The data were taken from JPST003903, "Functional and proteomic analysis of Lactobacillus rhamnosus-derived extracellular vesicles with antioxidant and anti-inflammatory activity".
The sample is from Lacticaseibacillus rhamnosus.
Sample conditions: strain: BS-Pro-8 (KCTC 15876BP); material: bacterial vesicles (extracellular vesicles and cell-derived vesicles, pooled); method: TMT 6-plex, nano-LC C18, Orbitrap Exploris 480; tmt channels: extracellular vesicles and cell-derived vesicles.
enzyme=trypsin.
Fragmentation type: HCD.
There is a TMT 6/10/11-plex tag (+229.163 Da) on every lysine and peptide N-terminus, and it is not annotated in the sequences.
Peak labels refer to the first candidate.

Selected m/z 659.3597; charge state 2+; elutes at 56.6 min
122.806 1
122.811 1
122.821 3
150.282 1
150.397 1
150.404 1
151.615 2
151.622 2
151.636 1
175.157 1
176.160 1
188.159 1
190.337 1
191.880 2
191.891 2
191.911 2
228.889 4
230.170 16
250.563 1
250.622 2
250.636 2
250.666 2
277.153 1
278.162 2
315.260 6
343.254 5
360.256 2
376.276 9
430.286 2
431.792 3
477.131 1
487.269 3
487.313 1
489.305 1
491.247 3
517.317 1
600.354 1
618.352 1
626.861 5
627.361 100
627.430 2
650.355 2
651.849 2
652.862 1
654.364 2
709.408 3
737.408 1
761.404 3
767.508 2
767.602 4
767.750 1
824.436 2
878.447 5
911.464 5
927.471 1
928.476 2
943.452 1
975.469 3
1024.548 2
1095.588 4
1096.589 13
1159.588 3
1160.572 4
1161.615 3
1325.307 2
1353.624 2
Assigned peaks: y1 (376.276), y3 (654.364), y6 (975.469), b1 (343.254), b2 (430.286), b3 (517.317), y5-CH4SO (824.436), y6-CH4SO (911.464), b4-CH4SO (600.354), b6-CH4SO (878.447), a1 (315.260), prec-CH4SO^2+ (627.361), prec-H2O^2+ (650.355), intact tag (230.170)
Plausible peptides:
1) ISSM(+15.99)YDK (90%)
Mods: oxidation on M4
Elemental formula: C52[13C]8H98N10[15N]2O18S
Calculated monoisotopic mass: 1316.7052 Da
Matched intensity: 59%
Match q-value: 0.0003
Organism: Lacticaseibacillus rhamnosus
Precursor neutral mass: 1316.705 Da
Order not fixed by the main ion series: Y5-D6